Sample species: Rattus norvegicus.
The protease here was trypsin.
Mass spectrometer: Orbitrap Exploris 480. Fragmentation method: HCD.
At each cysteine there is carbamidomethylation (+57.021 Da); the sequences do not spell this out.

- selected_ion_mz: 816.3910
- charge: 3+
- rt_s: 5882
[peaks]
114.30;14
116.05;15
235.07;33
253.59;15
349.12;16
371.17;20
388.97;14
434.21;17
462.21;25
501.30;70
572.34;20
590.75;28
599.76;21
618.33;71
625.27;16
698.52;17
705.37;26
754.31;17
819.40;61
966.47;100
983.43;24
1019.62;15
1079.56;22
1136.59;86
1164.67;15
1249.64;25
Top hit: M[Oxidation]SNIYESAANTLGIFNSPCLTK (99%)
Theoretical neutral mass: 2446.1508 Da | Precursor neutral mass: 2446.151 Da | Stretches of unproven order: M1-S2, S7-A9, N10-T11, P18-K22
Matched peaks:
mz,ion
618.33,y5
705.37,y6
819.40,y7
966.47,y8
1079.56,y9
1136.59,y10
1249.64,y11
235.07,b2
349.12,b3
462.21,b4
625.27,b5
754.31,b6
983.43,b9
434.21,a4
371.17,internal PCL